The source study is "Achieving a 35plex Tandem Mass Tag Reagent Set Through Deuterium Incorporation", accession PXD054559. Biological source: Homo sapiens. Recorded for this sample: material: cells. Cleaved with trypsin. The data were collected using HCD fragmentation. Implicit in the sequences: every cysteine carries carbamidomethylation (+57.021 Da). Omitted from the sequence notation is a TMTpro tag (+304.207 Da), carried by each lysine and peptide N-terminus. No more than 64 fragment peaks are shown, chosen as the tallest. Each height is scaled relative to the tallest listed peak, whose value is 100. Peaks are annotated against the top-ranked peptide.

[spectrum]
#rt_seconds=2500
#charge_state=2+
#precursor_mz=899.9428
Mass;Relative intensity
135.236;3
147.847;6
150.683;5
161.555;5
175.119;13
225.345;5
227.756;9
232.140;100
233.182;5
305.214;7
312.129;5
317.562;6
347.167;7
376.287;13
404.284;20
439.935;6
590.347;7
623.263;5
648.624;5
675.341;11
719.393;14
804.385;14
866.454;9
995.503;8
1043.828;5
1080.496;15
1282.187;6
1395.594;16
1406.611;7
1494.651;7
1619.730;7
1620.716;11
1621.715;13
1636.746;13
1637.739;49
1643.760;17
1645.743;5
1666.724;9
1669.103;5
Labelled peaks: 175.119 = y(1), 232.140 = y(2), 347.167 = y(3), 675.341 = y(6), 804.385 = y(7), 1080.496 = y(9), 1395.594 = y(12), 404.284 = b(1), 590.347 = b(3), 719.393 = b(4), 866.454 = b(5), 995.503 = b(6), 376.287 = a(1), 305.214 = intact tag
What it could be: {"VGEEFEEQTVDGR": "very high"}
Mods: only the fixed ones; Formula: C70[13C]7H120N18[15N]2O29; Intensity explained: 54%; Bonds covered: 9 of 12